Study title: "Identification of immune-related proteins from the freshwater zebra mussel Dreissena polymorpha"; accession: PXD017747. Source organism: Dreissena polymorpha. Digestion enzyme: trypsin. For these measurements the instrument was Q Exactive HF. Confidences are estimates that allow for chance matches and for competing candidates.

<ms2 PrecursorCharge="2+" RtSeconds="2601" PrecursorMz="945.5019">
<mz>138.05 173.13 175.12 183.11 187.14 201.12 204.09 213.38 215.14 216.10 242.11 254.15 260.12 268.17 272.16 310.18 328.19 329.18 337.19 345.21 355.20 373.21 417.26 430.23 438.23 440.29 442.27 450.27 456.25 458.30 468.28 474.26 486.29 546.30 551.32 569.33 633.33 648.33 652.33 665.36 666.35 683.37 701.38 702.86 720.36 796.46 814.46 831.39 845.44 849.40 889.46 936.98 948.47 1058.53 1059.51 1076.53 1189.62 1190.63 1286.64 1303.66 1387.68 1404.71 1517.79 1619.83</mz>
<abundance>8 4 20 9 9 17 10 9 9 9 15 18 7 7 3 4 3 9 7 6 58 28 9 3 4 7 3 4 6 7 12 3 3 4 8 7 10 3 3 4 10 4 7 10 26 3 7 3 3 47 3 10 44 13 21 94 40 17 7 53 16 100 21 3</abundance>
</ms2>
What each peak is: 175.12 y1, 417.26 y3, 546.30 y4, 633.33 y5, 720.36 y6, 849.40 y7, 948.47 y8, 1076.53 y9, 1189.62 y10, 1303.66 y11, 652.33 y11 2+, 1404.71 y12, 702.86 y12 2+, 1517.79 y13, 845.44 y15 2+, 201.12 b2, 272.16 b3, 373.21 b4, 486.29 b5, 701.38 b7, 814.46 b8, 831.39 y7-H2O, 1058.53 y9-H2O, 1059.51 y9-NH3, 1286.64 y11-NH3, 1387.68 y12-NH3, 183.11 b2-H2O, 254.15 b3-H2O, 355.20 b4-H2O, 468.28 b5-H2O, 569.33 b6-H2O, 683.37 b7-H2O, 796.46 b8-H2O, 173.13 a2, 345.21 a4, 458.30 a5, 936.98 parent-NH3 2+, 187.14 internal-TI-CO, 215.14 internal-TI, 216.10 internal-TN, 242.11 internal-SAT-H2O, 260.12 internal-SAT, 329.18 internal-ITN, 430.23 internal-TITN, 442.27 internal-ITNI
Leading candidate: LSATITNIQVESSENKR, very high
Modified residues: none
Calculated mass: 1888.9854 Da
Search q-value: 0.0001
From protein: MIB/HERC2 domain-containing protein (DPMN_077952, A0A9D3YQA5)
Location: 112-128
Species: Dreissena polymorpha
Order not fixed by the main ion series: L1-S2, N15-K16